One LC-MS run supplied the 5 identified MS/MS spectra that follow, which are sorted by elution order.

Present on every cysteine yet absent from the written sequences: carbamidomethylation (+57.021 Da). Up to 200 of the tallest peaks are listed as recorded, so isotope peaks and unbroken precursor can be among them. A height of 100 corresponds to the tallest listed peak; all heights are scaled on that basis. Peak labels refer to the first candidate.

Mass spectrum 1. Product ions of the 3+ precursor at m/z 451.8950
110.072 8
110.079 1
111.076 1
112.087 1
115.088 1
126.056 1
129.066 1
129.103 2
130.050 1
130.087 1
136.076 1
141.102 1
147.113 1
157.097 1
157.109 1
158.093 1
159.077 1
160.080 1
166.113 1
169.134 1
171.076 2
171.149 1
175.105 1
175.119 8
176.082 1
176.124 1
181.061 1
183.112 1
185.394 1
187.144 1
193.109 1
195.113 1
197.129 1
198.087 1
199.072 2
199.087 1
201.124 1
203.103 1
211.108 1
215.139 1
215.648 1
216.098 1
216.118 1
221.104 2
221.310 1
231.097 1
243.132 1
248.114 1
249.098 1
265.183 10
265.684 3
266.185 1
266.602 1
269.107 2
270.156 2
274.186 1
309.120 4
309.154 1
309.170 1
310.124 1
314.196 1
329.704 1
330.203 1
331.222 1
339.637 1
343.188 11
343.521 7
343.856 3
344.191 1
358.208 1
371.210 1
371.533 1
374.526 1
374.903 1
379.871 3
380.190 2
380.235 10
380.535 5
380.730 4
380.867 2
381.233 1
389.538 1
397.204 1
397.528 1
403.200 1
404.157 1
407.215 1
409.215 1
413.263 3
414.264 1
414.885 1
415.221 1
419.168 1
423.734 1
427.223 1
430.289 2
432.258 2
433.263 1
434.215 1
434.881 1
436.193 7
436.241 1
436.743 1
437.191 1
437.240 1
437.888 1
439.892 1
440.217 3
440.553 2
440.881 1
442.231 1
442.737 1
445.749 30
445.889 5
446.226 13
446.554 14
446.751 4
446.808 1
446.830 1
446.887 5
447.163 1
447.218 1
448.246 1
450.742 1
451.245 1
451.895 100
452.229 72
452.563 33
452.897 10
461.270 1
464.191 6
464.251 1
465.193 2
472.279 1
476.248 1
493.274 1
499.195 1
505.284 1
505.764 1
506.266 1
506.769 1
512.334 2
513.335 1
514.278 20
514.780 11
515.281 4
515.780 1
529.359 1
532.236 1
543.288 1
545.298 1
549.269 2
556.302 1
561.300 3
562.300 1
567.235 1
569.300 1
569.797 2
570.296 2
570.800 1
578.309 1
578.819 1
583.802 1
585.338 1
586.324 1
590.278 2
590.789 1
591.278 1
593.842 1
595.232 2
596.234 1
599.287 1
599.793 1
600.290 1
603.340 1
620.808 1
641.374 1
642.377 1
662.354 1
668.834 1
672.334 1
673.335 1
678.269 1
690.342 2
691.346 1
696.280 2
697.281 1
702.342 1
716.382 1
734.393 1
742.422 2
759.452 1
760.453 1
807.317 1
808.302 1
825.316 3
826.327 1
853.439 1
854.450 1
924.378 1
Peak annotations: prec^3 = 451.895, prec^3 isotope = 452.229, prec^3 2nd isotope = 452.563, y(7)^2 = 445.749, y(8)^2 = 514.278, prec-NH3^3 = 446.226, y(8)^3 = 343.188, y(8)^2 isotope = 514.780, prec^3 3rd isotope = 452.897, y(4)^2 = 265.183, immonium H = 110.072, y(1) = 175.119, a(4) = 436.193, y(8)^3 isotope = 343.521, b(4) = 464.191, prec-H2O^3 = 445.889, b(3)-H2O = 309.120, y(8)^2 2nd isotope = 515.281, y(3)-NH3 = 413.263, y(8)^3 2nd isotope = 343.856, b(7) = 825.316, y(4)^2 isotope = 265.684, y(4)-NH3 = 512.334, b(2) = 199.072, y(9)-NH3^2 = 569.797, b(10)^2 = 590.278, y(9)-NH3^2 isotope = 570.296, b(5) = 595.232, internal-HM = 269.107, b(6) = 696.280, b(4) isotope = 465.193, y(6)-NH3 = 742.422, a(2) = 171.076, y(3) = 430.289, y(8)-NH3^2 = 505.764, internal-SQ = 216.098, y(5)^2 = 329.704, y(5)-NH3 = 641.374, y(10)^3 = 414.885, y(9)^2 = 578.309, y(8)^2 3rd isotope = 515.780, y(8)-NH3^2 isotope = 506.266, internal-SQ-H2O = 198.087, immonium R-NH3 = 112.087, a(5) = 567.235, b(6)-H2O = 678.269, y(6) = 759.452, y(7)-H2O^2 = 436.743, b(7)-NH3 = 808.302, y(4)-NH3 isotope = 513.335, b(4)-NH3 = 447.163, y(2)-NH3 = 314.196, b(5) isotope = 596.234, b(8) = 924.378, b(6) isotope = 697.281, b(7) isotope = 826.327, y(9)-NH3^2 2nd isotope = 570.800, y(3)-NH3 isotope = 414.264, b(6)-H2O^2 = 339.637, y(1) isotope = 176.124, y(6) isotope = 760.453, internal-HMTE = 499.195, y(2) = 331.222, internal-TE = 231.097, y(5)-NH3 isotope = 642.377, b(2)-H2O = 181.061, b(7)-H2O = 807.317, y(4) = 529.359, y(8)-NH3^2 2nd isotope = 506.769, y(9)-H2O^2 = 569.300, y(4)^2 2nd isotope = 266.185, y(10)^3 isotope = 415.221, y(8)^3 3rd isotope = 344.191, immonium H isotope = 111.076, y(1)-H2O = 157.109, y(3)^2 = 215.648, y(2)^2 = 166.113, b(7)-H2O^2 = 404.157, internal-TE-CO = 203.103, b(3)-H2O isotope = 310.124, y(5)^2 isotope = 330.203, y(1)-NH3 = 158.093
Proposed peptide: [Gln->pyro-Glu]-QSQHMTEVVRR (confidence 99%)
Backbone bonds with an ion: 10 of 10
Stretches of unproven order: none

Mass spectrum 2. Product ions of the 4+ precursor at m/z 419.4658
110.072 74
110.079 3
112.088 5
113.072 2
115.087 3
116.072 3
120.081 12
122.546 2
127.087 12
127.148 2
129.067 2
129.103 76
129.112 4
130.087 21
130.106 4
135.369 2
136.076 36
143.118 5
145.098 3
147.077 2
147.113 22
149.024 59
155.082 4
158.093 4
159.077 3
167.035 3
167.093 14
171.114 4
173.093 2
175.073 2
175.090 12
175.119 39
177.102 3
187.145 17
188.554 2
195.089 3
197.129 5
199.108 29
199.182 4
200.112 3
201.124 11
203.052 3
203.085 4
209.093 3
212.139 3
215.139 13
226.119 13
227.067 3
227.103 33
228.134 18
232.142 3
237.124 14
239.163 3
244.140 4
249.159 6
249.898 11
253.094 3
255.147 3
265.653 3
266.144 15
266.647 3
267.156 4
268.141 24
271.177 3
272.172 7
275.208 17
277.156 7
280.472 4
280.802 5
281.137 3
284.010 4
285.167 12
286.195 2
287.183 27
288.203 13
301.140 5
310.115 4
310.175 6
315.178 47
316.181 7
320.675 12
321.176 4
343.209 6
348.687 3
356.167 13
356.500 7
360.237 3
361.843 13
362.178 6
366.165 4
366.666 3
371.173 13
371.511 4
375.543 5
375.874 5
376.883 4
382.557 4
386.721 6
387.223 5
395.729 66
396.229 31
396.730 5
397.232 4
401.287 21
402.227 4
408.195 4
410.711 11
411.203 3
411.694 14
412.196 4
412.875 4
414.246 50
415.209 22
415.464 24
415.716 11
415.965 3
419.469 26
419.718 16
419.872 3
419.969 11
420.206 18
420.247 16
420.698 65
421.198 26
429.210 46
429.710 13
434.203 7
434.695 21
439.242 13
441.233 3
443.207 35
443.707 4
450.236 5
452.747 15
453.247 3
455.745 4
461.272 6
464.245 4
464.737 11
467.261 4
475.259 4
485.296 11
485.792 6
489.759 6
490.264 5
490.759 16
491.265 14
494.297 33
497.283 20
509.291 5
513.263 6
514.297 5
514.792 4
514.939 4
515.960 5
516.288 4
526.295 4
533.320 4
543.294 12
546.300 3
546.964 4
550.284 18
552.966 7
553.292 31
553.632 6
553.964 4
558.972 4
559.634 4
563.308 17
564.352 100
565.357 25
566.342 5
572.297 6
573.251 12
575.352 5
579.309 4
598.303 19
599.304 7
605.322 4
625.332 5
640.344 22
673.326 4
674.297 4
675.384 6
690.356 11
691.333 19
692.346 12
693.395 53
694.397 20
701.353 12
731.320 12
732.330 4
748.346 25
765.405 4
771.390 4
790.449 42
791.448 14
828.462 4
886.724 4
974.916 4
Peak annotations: y(4) = 564.352, immonium H = 110.072, y(6)^2 = 395.729, y(5) = 693.395, y(6) = 790.449, y(1) = 175.119, immonium Y = 136.076, b(8)^2 = 443.207, y(6)^2 isotope = 396.229, prec^4 = 419.469, b(7) = 748.346, y(4) isotope = 565.357, b(2)-NH3 = 268.141, prec-NH3^4 = 415.209, b(8)-NH3^2 = 434.695, y(3) = 401.287, y(5) isotope = 694.397, b(6) = 691.333, y(9)^2 = 550.284, prec^4 isotope = 419.718, y(6) isotope = 791.448, b(10)^3 = 371.173, y(2) = 288.203, b(4) = 439.242, b(7)-NH3 = 731.320, b(2) = 285.167, prec^4 2nd isotope = 419.969, b(8)-H2O^2 = 434.203, y(6)-H2O^2 = 386.721, y(5)-H2O = 675.384, y(6)^2 2nd isotope = 396.730, y(6)-H2O^2 isotope = 387.223, immonium R-NH3 = 112.088, y(10)^3 = 412.875, internal-GHD = 310.115, b(2)-H2O = 267.156, b(8)^2 isotope = 443.707, y(1)-NH3 = 158.093, b(6)-NH3 = 674.297, immonium R = 129.112, b(6)-H2O = 673.326, y(6)^2 3rd isotope = 397.232, b(7)-NH3 isotope = 732.330, b(7)-NH3^2 = 366.165, y(7)-NH3^2 = 455.745, b(10)^3 isotope = 371.511, b(7)-NH3^2 isotope = 366.666, y(2)-NH3 = 271.177
Proposed peptide: QRPGHDGHPEYLIR (confidence 99%)
Backbone bonds with an ion: 11 of 13
Stretches of unproven order: Q1-R2, P3-G4

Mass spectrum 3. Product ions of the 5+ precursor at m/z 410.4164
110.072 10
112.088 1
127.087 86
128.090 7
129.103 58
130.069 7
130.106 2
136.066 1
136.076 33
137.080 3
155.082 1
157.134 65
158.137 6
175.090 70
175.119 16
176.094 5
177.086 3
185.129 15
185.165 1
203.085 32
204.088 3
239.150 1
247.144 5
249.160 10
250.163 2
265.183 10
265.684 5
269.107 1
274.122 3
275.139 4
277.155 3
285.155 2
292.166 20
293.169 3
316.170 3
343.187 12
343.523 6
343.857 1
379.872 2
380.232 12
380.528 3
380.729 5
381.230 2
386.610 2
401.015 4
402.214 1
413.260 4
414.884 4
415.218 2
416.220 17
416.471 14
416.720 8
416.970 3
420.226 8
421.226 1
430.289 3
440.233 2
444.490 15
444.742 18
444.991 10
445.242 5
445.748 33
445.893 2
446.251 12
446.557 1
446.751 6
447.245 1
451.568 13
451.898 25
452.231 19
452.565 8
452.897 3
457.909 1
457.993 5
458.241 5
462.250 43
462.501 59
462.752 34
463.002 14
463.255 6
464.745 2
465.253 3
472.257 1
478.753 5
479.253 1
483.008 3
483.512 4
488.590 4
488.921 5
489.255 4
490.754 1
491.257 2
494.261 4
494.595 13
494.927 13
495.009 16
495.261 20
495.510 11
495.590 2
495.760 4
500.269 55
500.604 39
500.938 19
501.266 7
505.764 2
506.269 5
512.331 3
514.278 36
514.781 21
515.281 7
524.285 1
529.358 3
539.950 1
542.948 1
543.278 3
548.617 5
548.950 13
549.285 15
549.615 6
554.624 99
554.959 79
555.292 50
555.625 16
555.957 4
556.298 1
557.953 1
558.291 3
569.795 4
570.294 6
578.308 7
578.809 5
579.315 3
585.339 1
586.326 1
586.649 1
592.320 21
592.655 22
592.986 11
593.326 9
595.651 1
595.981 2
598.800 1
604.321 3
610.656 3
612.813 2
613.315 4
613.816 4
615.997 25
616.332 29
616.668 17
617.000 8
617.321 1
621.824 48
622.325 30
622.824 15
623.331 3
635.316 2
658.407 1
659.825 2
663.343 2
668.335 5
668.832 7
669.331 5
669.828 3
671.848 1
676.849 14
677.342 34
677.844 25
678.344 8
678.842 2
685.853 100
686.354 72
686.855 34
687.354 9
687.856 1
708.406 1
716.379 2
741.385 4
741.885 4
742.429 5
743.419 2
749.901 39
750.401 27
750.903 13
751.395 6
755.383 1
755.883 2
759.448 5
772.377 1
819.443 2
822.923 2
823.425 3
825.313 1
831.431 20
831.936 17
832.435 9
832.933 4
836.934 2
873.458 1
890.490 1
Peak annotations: y(11)^2 = 685.853, y(13)^3 = 554.624, y(13)^3 isotope = 554.959, y(11)^2 isotope = 686.354, a(2) = 175.090, internal-AI-CO = 157.134, y(12)^3 = 500.269, y(13)^3 2nd isotope = 555.292, y(10)^2 = 621.824, y(12)^3 isotope = 500.604, y(12)^2 = 749.901, y(8)^2 = 514.278, y(11)^2 2nd isotope = 686.855, y(11)-NH3^2 = 677.342, y(7)^2 = 445.748, immonium Y = 136.076, b(2) = 203.085, y(10)^2 isotope = 622.325, y(15)^3 isotope = 616.332, y(12)^2 isotope = 750.401, y(15)^3 = 615.997, y(11)-NH3^2 isotope = 677.844, y(14)^3 isotope = 592.655, y(14)^3 = 592.320, y(8)^2 isotope = 514.781, internal-YK = 292.166, y(13)^2 = 831.431, y(12)^3 2nd isotope = 500.938, y(15)^3 2nd isotope = 616.668, y(13)^2 isotope = 831.936, y(1) = 175.119, y(13)^3 3rd isotope = 555.625, internal-AI = 185.129, y(10)^2 2nd isotope = 622.824, y(11)-H2O^2 = 676.849, y(12)^2 2nd isotope = 750.903, y(7)^2 isotope = 446.251, y(6)^2 = 380.232, y(8)^3 = 343.187, y(14)^3 2nd isotope = 592.986, y(4)^2 = 265.183, immonium H = 110.072, internal-IY-CO = 249.160, y(11)^2 3rd isotope = 687.354, y(13)^2 2nd isotope = 832.435, y(11)-NH3^2 2nd isotope = 678.344, internal-YKQ = 420.226, y(15)^3 3rd isotope = 617.000, y(8)^2 2nd isotope = 515.281, y(9)^2 = 578.308, y(7)^2 2nd isotope = 446.751, internal-AI-CO isotope = 158.137, y(8)^3 isotope = 343.523, a(2) isotope = 176.094, y(6)-NH3 = 742.429, y(9)^2 isotope = 578.809, y(6) = 759.448, y(4)^2 isotope = 265.684, y(12)-NH3^2 isotope = 741.885, y(10)-NH3^2 = 613.315, y(10)^3 = 414.884, y(12)-NH3^2 = 741.385, y(9)-NH3^2 = 569.795, y(3)-NH3 = 413.260, y(13)^2 3rd isotope = 832.933, y(10)-NH3^2 isotope = 613.816, b(3) = 274.122, y(3) = 430.289, y(10)^2 3rd isotope = 623.331, immonium Y isotope = 137.080, y(4)-NH3 = 512.331, internal-MAI = 316.170, y(4) = 529.358, b(2) isotope = 204.088, y(13)-NH3^2 isotope = 823.425, internal-IY = 277.155, y(9)^2 2nd isotope = 579.315, internal-YK isotope = 293.169, y(11)-NH3^2 3rd isotope = 678.842, y(8)-NH3^2 = 505.764, y(10)-H2O^2 = 612.813, y(10)^3 isotope = 415.218, y(13)-NH3^2 = 822.923, internal-IY-CO isotope = 250.163, y(8)^3 2nd isotope = 343.857, internal-HM = 269.107, y(7) = 890.490, internal-YKQ isotope = 421.226, y(5) = 658.407, immonium R-NH3 = 112.088, y(7)-NH3 = 873.458
Proposed peptide: AMAIYKQSQHMTEVVRR (confidence 99%)
Backbone bonds with an ion: 14 of 16
Stretches of unproven order: A1-M2, V15-R16

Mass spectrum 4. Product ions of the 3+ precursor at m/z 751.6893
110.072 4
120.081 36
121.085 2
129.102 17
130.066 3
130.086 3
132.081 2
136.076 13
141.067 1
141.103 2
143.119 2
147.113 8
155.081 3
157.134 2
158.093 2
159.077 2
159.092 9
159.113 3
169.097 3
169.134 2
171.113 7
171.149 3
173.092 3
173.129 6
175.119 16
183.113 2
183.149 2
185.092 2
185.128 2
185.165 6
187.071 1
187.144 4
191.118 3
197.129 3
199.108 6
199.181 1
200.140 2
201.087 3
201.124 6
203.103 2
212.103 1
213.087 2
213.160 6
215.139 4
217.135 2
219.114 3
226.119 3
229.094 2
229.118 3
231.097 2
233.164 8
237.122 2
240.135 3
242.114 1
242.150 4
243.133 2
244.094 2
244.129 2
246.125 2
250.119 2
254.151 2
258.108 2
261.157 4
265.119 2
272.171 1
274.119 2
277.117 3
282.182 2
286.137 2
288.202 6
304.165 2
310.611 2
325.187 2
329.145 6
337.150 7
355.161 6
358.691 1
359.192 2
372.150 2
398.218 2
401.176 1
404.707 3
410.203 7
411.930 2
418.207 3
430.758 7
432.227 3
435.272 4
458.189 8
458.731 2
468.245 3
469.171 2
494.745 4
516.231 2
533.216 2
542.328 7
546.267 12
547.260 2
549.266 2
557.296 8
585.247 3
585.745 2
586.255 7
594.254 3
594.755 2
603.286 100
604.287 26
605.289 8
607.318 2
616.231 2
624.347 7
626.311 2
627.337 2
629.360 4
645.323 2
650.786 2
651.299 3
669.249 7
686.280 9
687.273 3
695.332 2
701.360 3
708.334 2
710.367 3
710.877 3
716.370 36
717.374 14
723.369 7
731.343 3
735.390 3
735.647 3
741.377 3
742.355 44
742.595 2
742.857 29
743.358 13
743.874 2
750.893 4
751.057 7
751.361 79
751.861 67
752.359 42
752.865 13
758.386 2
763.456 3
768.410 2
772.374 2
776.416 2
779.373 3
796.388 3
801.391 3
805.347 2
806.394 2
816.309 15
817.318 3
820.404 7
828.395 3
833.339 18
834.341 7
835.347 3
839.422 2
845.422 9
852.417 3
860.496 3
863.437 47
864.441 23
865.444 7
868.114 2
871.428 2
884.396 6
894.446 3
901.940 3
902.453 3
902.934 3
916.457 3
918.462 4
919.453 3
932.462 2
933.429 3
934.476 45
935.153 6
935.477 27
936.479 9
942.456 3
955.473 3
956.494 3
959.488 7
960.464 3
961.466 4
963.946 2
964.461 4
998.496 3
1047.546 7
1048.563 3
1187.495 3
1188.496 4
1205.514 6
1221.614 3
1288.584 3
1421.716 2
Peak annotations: y(5) = 603.286, prec^3 = 751.361, y(7) = 863.437, y(8) = 934.476, y(6) = 716.370, immonium F = 120.081, y(8) isotope = 935.477, y(5) isotope = 604.287, y(7) isotope = 864.441, b(7) = 833.339, y(1) = 175.119, b(7)-NH3 = 816.309, y(6) isotope = 717.374, y(4) = 546.267, b(6) = 686.280, y(8) 2nd isotope = 936.479, y(7)-H2O = 845.422, b(4) = 458.189, internal-PTSSIA = 557.296, y(5) 2nd isotope = 605.289, y(7) 2nd isotope = 865.444, b(7) isotope = 834.341, internal-LG = 171.113, b(6)-NH3 = 669.249, y(9) = 1047.546, y(5)-NH3 = 586.255, internal-SI-CO = 173.129, internal-PT = 199.108, b(3) = 329.145, internal-SI = 201.124, b(11) = 1205.514, b(11)-NH3 = 1188.496, y(13)^2 = 710.367, y(11) = 1221.614, b(11)-H2O = 1187.495, a(2) = 173.092, y(8)-H2O = 916.457, y(3) = 418.207, internal-AF = 219.114, internal-AF-CO = 191.118, b(2) = 201.087, b(7)-NH3 isotope = 817.318, y(13)-H2O^2 = 701.360, y(7)^2 = 432.227, b(7) 2nd isotope = 835.347, a(7) = 805.347, y(2) = 304.165, internal-EN = 244.094, internal-EQ = 258.108, internal-QEN = 372.150, internal-IA-CO = 157.134, internal-SSIA = 359.192, internal-SI-H2O = 183.113, internal-LG-CO = 143.119, y(1)-NH3 = 158.093, internal-IA = 185.128, y(8)-H2O^2 = 458.731, internal-NN = 229.094, immonium F isotope = 121.085, y(4)-NH3^2 = 265.119, y(3)-NH3 = 401.176, y(6)^2 = 358.691
Proposed peptide: AEQENNFPTSSIAFLGQNER isolated at M+1 (confidence 90%)
Backbone bonds with an ion: 15 of 19
Stretches of unproven order: A1-E2, P8-T9

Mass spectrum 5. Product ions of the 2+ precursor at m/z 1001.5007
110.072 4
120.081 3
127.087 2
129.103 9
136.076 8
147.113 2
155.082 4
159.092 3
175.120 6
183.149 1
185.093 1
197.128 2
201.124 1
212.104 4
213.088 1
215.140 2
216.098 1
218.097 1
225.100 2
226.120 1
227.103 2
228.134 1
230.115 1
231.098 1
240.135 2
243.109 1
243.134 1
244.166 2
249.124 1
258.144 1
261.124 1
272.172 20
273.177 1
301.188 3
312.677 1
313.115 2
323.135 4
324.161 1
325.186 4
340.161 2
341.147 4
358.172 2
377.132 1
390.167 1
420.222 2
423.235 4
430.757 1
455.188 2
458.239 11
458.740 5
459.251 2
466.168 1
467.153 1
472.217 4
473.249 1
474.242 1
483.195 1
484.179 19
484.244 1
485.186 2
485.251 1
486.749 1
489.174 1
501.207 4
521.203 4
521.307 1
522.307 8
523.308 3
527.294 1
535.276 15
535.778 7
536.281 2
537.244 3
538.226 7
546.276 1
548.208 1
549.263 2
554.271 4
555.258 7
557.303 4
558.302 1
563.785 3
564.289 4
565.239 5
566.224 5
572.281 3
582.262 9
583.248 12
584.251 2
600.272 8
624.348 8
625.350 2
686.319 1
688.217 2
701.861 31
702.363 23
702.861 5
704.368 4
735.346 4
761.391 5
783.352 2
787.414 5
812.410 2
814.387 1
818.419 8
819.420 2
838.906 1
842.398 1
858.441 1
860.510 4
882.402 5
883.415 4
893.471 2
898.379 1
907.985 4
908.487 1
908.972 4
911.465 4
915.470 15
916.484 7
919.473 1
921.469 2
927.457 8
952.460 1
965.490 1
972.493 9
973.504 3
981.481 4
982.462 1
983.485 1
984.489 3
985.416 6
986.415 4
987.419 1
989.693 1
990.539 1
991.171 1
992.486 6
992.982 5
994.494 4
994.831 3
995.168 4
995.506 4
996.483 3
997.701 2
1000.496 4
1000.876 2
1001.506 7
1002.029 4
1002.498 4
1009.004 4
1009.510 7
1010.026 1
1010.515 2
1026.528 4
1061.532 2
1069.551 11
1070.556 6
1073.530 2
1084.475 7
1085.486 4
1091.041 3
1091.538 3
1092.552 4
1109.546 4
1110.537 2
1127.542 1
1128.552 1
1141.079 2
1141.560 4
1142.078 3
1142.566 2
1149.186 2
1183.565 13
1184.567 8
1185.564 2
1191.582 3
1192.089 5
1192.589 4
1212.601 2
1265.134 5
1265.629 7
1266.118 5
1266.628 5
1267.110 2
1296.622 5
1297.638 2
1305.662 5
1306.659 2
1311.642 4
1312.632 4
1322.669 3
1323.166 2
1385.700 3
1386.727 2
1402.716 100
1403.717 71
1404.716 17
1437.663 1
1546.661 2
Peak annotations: y(12) = 1402.716, y(12) isotope = 1403.717, y(12)^2 = 701.861, y(12)^2 isotope = 702.363, b(5)-NH3 = 484.179, y(12) 2nd isotope = 1404.716, b(6)-NH3 = 583.248, b(6)-H2O = 582.262, b(6) = 600.272, y(1) = 175.120, prec-H2O^2 = 992.486, y(12)^2 2nd isotope = 702.861, prec-H2O^2 isotope = 992.982, y(11) = 1305.662, y(7) = 882.402, y(8) = 981.481, y(10)-NH3 isotope = 1192.589, y(9) = 1109.546, b(5) = 501.207, internal-PVQ = 325.186, y(6) = 735.346, a(6) = 572.281, immonium F = 120.081, immonium W = 159.092, y(10)-NH3 = 1191.582, y(12)-NH3 = 1385.700, y(11) isotope = 1306.659, b(6)-NH3 isotope = 584.251, b(5)-NH3 isotope = 485.186, b(3)-NH3 = 313.115, y(4) = 420.222, y(5) = 549.263, internal-PPVQV = 521.307, b(5)-H2O = 483.195, b(2) = 216.098
Proposed peptide: QSNNGVPPVQVFWESTGR (confidence 90%)
Backbone bonds with an ion: 11 of 17
Stretches of unproven order: Q1-S2, N3-G5, P8-V9, S15-G17

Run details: Species of origin: Homo sapiens. The digest was prepared with trypsin. Precursor fragmentation: HCD.